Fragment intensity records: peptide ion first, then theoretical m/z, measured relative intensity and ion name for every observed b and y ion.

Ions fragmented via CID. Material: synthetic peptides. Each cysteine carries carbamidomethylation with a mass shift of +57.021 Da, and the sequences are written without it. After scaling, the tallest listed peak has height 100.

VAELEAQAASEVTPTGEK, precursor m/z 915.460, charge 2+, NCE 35
300.155=1 "b3"
333.177=4 "y3"
413.239=3 "b4"
434.225=4 "y4"
531.277=94 "y5"
542.282=7 "b5"
613.319=9 "b6"
632.325=100 "y6"
731.393=31 "y7"
741.378=18 "b7"
765.886=3 "y15++"
812.415=32 "b8"
830.407=4 "y16++"
860.436=29 "y8"
865.926=3 "y17++"
883.452=47 "b9"
947.468=65 "y9"
970.484=11 "b10"
1018.505=62 "y10"
1089.542=39 "y11"
1099.527=17 "b11"
1198.595=68 "b12"
1217.601=19 "y12"
1288.638=22 "y13"
1299.643=54 "b13"
1417.681=8 "y14"
1497.743=3 "b15"
1530.765=2 "y15"
1683.807=5 "b17"

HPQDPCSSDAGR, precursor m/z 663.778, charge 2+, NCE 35
235.119=25 "b2"
303.178=20 "y3"
478.204=14 "b4"
546.722=1 "y10++"
592.269=1 "y6"
595.249=100 "y11++"
849.352=62 "y8"
964.379=17 "y9"
1024.379=11 "b9"
1092.438=31 "y10"
1189.490=6 "y11"

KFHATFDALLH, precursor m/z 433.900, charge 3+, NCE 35
156.077=39 "y1"
227.145=3 "y4++"
242.637=3 "b4++"
269.161=18 "y2"
276.171=21 "b2"
284.658=42 "y5++"
293.161=42 "b5++"
358.192=64 "y6++"
366.695=61 "b6++"
382.245=24 "y3"
408.716=15 "y7++"
413.230=36 "b3"
424.208=42 "b7++"
444.235=3 "y8++"
453.282=61 "y4"
459.727=21 "b8++"
484.267=12 "b4"
512.764=9 "y9++"
516.269=27 "b9++"
568.309=100 "y5"
572.811=45 "b10++"
585.314=15 "b5"
586.298=30 "y10++"
715.377=61 "y6"
732.383=3 "b6"
816.425=9 "y7"
918.447=3 "b8"
1031.531=9 "b9"

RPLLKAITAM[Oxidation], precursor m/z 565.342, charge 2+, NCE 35
166.053=18 "y1"
237.090=32 "y2"
254.161=9 "b2"
338.138=27 "y3"
367.245=9 "b3"
382.223=5 "y7++"
396.776=9 "b7++"
438.765=14 "y8++"
447.300=14 "b8++"
451.222=18 "y4"
480.329=41 "b4"
482.819=77 "b9++"
522.259=9 "y5"
608.424=41 "b5"
650.354=9 "y6"
679.461=36 "b6"
792.545=100 "b7"
876.522=9 "y8"
893.593=32 "b8"
964.630=36 "b9"
973.575=18 "y9"

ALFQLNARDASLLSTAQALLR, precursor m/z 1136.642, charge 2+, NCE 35
401.287=2 "y3"
460.255=2 "b4"
472.324=4 "y4"
550.796=4 "b10++"
573.340=4 "b5"
594.312=3 "b11++"
600.383=4 "y5"
650.854=2 "b12++"
671.420=13 "y6"
679.886=1 "y13++"
687.382=3 "b6"
707.396=3 "b13++"
750.912=2 "b14++"
757.936=4 "y14++"
758.420=3 "b7"
772.468=13 "y7"
793.455=8 "y15++"
801.436=1 "b15++"
836.954=2 "b16++"
850.476=5 "y16++"
859.500=27 "y8"
900.984=2 "b17++"
907.018=8 "y17++"
914.521=16 "b8"
936.502=11 "b18++"
971.047=6 "y18++"
972.584=28 "y9"
993.044=5 "b19++"
1029.548=85 "b9"
1044.582=3 "y19++"
1049.586=3 "b20++"
1085.668=16 "y10"
1100.585=12 "b10"
1172.700=18 "y11"
1187.617=8 "b11"
1243.737=100 "y12"
1300.701=19 "b12"
1358.764=38 "y13"
1413.785=28 "b13"
1500.817=9 "b14"
1601.865=7 "b15"
1672.902=10 "b16"
1800.960=7 "b17"
1871.997=8 "b18"
1985.081=5 "b19"

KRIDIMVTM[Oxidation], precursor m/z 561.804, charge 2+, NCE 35
166.053=12 "y1"
267.101=66 "y2"
285.203=2 "b2"
366.169=11 "y3"
379.223=2 "b6++"
398.287=2 "b3"
428.757=8 "b7++"
479.281=26 "b8++"
497.210=21 "y4"
497.757=6 "y8++"
513.314=21 "b4"
610.294=8 "y5"
626.398=21 "b5"
725.321=2 "y6"
757.439=32 "b6"
838.405=1 "y7"
856.507=100 "b7"
957.555=33 "b8"
994.506=1 "y8"

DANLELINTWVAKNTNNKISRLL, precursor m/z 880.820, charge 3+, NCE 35
301.114=6 "b3"
414.198=5 "b4"
488.319=3 "y4"
529.819=1 "y9++"
543.241=5 "b5"
586.841=2 "y10++"
601.403=5 "y5"
650.888=4 "y11++"
656.325=6 "b6"
686.407=8 "y12++"
729.498=2 "y6"
735.941=6 "y13++"
769.409=3 "b7"
828.981=12 "y14++"
842.439=11 "b15++"
843.541=4 "y7"
936.526=55 "y16++"
957.584=2 "y8"
984.500=15 "b9"
993.068=71 "y17++"
1049.610=87 "y18++"
1058.632=1 "y9"
1077.071=1 "b19++"
1114.131=100 "y19++"
1170.579=26 "b10"
1172.675=5 "y10"
1198.638=1 "b21++"
1227.695=7 "y21++"
1269.647=1 "b11"
1371.807=2 "y12"

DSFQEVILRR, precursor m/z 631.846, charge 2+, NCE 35
328.732=3 "y5++"
457.283=1 "y7++"
530.817=4 "y8++"
557.388=2 "y4"
574.333=100 "y9++"
607.236=2 "b5"
656.457=3 "y5"
706.304=1 "b6"
1088.573=6 "b9"

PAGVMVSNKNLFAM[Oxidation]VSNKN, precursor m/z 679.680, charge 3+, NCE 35
226.119=9 "b3"
261.156=2 "y2"
325.187=17 "b4"
354.671=2 "y6++"
375.199=4 "y3"
390.189=3 "y7++"
456.228=16 "b5"
462.231=15 "y4"
463.724=7 "y8++"
499.758=6 "b10++"
520.266=2 "y9++"
555.296=37 "b6"
556.300=24 "b11++"
561.299=12 "y5"
577.287=3 "y10++"
629.834=10 "b12++"
641.335=6 "y11++"
642.328=12 "b7"
665.353=3 "b13++"
698.356=8 "y12++"
708.334=17 "y6"
738.871=14 "b14++"
741.872=29 "y13++"
756.371=7 "b8"
779.372=30 "y7"
788.405=23 "b15++"
791.406=40 "y14++"
831.921=6 "b16++"
856.927=100 "y15++"
884.466=9 "b9"
888.942=16 "b17++"
906.461=9 "y16++"
926.440=41 "y8"
934.971=81 "y17++"
952.990=51 "b18++"
970.490=25 "y18++"
998.509=3 "b10"
1039.524=4 "y9"
1111.593=7 "b11"
1153.567=4 "y10"
1258.661=4 "b12"
1329.698=2 "b13"

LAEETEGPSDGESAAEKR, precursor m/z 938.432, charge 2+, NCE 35
303.214=6 "y2"
314.171=2 "b3"
432.257=4 "y3"
443.214=4 "b4"
481.731=1 "y9++"
503.294=5 "y4"
525.247=1 "y10++"
544.261=3 "b5"
573.773=2 "y11++"
574.331=6 "y5"
602.284=9 "y12++"
661.363=24 "y6"
666.805=3 "y13++"
673.304=9 "b6"
717.329=18 "y14++"
730.325=6 "b7"
781.850=12 "y15++"
790.405=4 "y7"
827.378=1 "b8"
846.371=18 "y16++"
847.427=100 "y8"
881.890=9 "y17++"
914.410=1 "b9"
962.454=9 "y9"
1029.437=26 "b10"
1049.486=6 "y10"
1086.459=1 "b11"
1146.539=51 "y11"
1203.560=97 "y12"
1215.501=4 "b12"
1302.533=1 "b13"
1332.603=18 "y13"
1373.570=2 "b14"
1433.650=12 "y14"
1444.607=1 "b15"
1562.693=2 "y15"
1573.650=6 "b16"
1701.745=1 "b17"

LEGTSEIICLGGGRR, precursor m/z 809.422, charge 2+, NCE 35
300.155=2 "b3"
331.220=1 "y2"
388.242=2 "y3"
444.745=2 "y8++"
445.263=4 "y4"
488.235=2 "b5"
501.287=12 "y9++"
502.284=5 "y5"
565.809=3 "y10++"
609.325=4 "y11++"
615.369=5 "y6"
617.278=3 "b6"
659.848=2 "y12++"
688.359=100 "y13++"
722.367=4 "b14++"
730.362=5 "b7"
752.880=7 "y14++"
775.399=8 "y7"
843.446=1 "b8"
888.483=5 "y8"
1001.567=3 "y9"
1003.477=2 "b9"
1443.726=6 "b14"